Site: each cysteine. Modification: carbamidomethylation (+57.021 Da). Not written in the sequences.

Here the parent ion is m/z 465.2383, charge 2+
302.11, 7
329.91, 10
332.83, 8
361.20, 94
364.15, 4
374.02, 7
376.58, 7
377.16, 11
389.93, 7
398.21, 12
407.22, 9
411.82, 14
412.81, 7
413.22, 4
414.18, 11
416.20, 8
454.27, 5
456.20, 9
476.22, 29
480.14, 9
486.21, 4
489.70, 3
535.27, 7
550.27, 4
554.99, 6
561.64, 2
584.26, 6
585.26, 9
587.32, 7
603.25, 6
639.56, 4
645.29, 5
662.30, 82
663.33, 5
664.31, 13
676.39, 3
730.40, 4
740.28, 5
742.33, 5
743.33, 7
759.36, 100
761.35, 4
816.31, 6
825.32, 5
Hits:
1. VAPWDWR: 0.98
Calculated monoisotopic mass: 928.4555 Da
Error: +7.0 ppm
Matched intensity: 56%
Bond coverage: 4 of 6
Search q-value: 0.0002
Source protein: Dcp, peptidyl-dipeptidase Dcp (dcp, Q578Z9)
Protein positions: 335-341
Observed mass: 928.462 Da
Ion assignments:
  361.20 y2
  476.22 y3
  662.30 y4
  759.36 y5
  645.29 y4-NH3
  742.33 y5-NH3
  302.11 WD internal

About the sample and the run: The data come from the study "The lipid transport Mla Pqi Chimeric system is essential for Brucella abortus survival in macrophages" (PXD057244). Derived from Brucella abortus. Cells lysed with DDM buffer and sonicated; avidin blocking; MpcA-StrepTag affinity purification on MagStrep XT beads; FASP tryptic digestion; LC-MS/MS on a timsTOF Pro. Experimental condition: material: cell lysate; extract: Strep-tag affinity pull-down of MpcA (MagStrep XT beads). The proteins had been digested by trypsin. Tandem mass spectra were obtained on timsTOF Pro.